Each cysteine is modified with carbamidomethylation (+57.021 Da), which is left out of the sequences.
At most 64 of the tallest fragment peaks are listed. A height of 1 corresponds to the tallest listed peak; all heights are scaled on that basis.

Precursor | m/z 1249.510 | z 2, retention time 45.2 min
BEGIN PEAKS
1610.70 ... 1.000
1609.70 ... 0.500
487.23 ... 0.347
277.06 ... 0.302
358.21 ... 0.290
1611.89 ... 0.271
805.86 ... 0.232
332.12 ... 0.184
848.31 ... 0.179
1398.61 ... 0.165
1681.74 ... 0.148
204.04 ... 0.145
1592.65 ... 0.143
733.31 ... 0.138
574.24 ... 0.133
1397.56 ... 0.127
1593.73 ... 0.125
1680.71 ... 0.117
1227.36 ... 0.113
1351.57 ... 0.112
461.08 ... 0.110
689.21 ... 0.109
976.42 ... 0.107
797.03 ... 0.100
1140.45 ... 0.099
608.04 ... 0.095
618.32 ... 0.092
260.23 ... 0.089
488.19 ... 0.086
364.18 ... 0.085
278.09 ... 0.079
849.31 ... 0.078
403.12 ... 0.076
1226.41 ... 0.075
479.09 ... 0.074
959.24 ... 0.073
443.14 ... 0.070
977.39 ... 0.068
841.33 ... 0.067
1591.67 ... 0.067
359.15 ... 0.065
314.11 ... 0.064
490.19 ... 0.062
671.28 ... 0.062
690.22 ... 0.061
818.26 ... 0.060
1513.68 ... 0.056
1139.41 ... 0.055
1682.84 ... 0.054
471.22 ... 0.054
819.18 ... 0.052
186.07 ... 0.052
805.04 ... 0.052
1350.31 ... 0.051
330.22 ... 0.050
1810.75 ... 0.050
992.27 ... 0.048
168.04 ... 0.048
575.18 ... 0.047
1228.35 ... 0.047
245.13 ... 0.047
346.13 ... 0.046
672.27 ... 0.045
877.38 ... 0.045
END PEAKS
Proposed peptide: [Gln->pyro-Glu]-QVFESDEAPDGNSYQDDQDDLK
Chance of being right: 99%
Intensity explained: 47% | Cleavages seen: 15 of 21 | Protein's organism: Homo sapiens | Order not shown by the fragments: Q1-F3, P9-D10, G11-N12, L21-K22
Fragment assignments: 260.23 is y2, 330.22 is a3, 358.21 is b3, 359.15 is b3 13C, 487.23 is b4, 488.19 is b4 13C, 490.19 is y4, 574.24 is b5, 575.18 is b5 13C, 618.32 is y5, 671.28 is b6-H2O, 689.21 is b6, 690.22 is b6 13C, 733.31 is y6, 818.26 is b7, 841.33 is y15++, 848.31 is y7, 849.31 is y7 13C, 976.42 is y8, 977.39 is y8 13C, 1139.41 is y9, 1140.45 is b11-H2O, 1226.41 is y10, 1397.56 is y12, 1591.67 is y14-H2O, 1592.65 is y14-NH3, 1593.73 is y14-NH3 13C, 1609.70 is y14, 1680.71 is y15, 1681.74 is y15 13C

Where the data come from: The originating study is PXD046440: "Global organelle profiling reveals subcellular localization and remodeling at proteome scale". The study's record names Homo sapiens and Human coronavirus OC43. The study maps the subcellular location of human proteins by immuno-capture of organelles and subcellular structures from HEK293 cells carrying CRISPR-introduced endogenous tags, followed by mass spectrometry. It also profiles how protein localization changes after infection with coronavirus OC43. A centrifugation-based nuclear/organelle/cytosol fractionation complements the immunoprecipitations. Recorded for this sample: strain: HEK293; material: cells. Enzyme: trypsin. The instrument was Orbitrap Fusion Lumos, and the fragmentation method was HCD. Fragment masses are of low resolution, good to about 0.5 m/z.